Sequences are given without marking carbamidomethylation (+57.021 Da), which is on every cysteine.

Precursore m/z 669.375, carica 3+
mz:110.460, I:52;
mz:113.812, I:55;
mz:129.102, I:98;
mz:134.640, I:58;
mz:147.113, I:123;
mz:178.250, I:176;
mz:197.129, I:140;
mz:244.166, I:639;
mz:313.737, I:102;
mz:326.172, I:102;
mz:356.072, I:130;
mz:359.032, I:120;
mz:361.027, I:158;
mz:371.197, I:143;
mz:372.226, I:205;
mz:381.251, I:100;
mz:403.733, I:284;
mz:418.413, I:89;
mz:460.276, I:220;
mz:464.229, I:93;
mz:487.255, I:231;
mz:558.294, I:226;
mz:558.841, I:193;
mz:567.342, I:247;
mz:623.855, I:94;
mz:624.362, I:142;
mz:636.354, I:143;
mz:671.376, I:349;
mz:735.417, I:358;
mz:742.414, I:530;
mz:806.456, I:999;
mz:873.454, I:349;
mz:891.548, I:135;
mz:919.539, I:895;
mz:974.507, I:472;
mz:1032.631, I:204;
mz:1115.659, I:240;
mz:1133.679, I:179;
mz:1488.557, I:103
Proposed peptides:
1) (pyro)-QTRPVAVALLTMALADGAPK, high, 99%
Formula: C89H152N24O26S
Theoretical neutral mass: 2005.1030 Da
Explained intensity: 83%
Backbone bonds with an ion: 13 of 19
From protein: U5 small nuclear ribonucleoprotein 200 kDa helicase (snrp-200, Q9U2G0)
Organism: Caenorhabditis elegans
Precursor neutral mass: 2005.103 Da
Residues whose order the peaks leave open: Q1-A6, G17-A18
Peaks accounted for:
m/z 129.10: y1-H2O
m/z 147.11: y1
m/z 197.13: internal PV
m/z 244.17: y2
m/z 371.20: internal ALAD
m/z 372.23: y4
m/z 403.73: b8^2+
m/z 460.28: b9^2+
m/z 487.26: y5
m/z 558.29: y6
m/z 567.34: b11^2+
m/z 623.86: b12-H2O^2+
m/z 624.36: b12-H2O^2+ 13C
m/z 636.35: b6
m/z 671.38: y7
m/z 735.42: b7
m/z 742.41: y8
m/z 806.46: b8
m/z 873.45: y9
m/z 891.55: a9
m/z 919.54: b9
m/z 974.51: y10
m/z 1032.63: b10
m/z 1115.66: b11-H2O
m/z 1133.68: b11

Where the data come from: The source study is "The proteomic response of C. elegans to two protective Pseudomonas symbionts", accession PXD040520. Species of origin: Caenorhabditis elegans. Sample details: material: whole body; genotype: wild type; treatment: Pseudomonas lurida MYb11; time: 12 h post L4 (young adult); medium: peptone-free medium plates. The digesting enzyme was trypsin. The spectra come from Orbitrap Fusion Lumos, and fragmentation was by HCD.